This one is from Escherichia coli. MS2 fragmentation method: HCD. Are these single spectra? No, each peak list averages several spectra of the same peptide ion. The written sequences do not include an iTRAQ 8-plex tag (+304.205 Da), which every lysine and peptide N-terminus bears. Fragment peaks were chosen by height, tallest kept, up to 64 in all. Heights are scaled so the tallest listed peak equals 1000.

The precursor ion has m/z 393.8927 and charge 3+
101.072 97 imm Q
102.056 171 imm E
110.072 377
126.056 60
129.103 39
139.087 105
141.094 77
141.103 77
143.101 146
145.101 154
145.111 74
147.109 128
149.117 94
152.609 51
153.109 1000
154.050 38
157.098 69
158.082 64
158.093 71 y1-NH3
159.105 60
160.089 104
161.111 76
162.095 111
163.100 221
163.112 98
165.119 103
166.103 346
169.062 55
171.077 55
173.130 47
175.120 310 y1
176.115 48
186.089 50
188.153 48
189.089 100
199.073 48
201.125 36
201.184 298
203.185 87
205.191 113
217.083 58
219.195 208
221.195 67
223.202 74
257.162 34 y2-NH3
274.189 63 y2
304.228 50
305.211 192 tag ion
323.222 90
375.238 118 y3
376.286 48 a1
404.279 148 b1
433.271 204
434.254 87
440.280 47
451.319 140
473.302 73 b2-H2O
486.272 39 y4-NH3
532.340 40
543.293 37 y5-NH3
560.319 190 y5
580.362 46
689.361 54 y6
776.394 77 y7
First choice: VSEGQTVR
Posterior probability: 0.99
Not ruled out: none
Mods: only the fixed ones | Calculated mass: 1178.6562 Da | Protein: Large ribosomal subunit protein bL21 (rplU, P0AG48) | Location: 14-21 | Species: Escherichia coli | Order taken from the database: G4-Q5